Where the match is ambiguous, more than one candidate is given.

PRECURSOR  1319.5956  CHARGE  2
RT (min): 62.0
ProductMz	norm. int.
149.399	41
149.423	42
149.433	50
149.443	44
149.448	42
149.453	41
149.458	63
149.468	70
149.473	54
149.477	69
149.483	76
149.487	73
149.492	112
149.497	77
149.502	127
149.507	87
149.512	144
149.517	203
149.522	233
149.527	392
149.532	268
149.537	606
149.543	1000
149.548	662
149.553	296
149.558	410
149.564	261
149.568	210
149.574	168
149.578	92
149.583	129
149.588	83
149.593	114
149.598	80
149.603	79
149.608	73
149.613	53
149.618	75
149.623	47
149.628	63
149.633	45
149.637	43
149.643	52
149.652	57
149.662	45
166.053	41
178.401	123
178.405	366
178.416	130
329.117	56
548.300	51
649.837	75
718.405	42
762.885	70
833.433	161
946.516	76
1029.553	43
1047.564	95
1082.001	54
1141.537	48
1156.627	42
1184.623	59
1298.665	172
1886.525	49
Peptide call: (tmtpro)-NEGIDLTHNPEFTTC(cam)EFYM(ox) [0.90]
Chemical formula: C109[13C]7H169N25[15N]2O39S2; Monoisotopic mass: 2637.1688 Da; Mass error: +3.0 ppm; Intensity explained: 12%; Bond coverage: 11 of 18; Taxon: Homo sapiens; Order taken from the database: N1-E2, G3-I4, P10-E11, F12-E16
Fragment ions: y1 at 166.053, y2 at 329.117, b2 at 548.300, b4 at 718.405, b5 at 833.433, b6 at 946.516, b7 at 1047.564, b8 at 1184.623, b9 at 1298.665, b9++ at 649.837, b11++ at 762.885, b16++ at 1082.001, b7-H2O at 1029.553, a8 at 1156.627

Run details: Sample origin: Homo sapiens. Experimental condition: strain: HCT116; material: cell lysate; extract: soluble fraction after 48-58 °C heat gradient; multiplexed treatments: water control, O-acetyl-ADP-ribose, ADP-ribose, nicotinamide, NAD, AMP (1 mM each). The digest was prepared with trypsin. Instrument used: Orbitrap Fusion Lumos. Fragmentation used: HCD.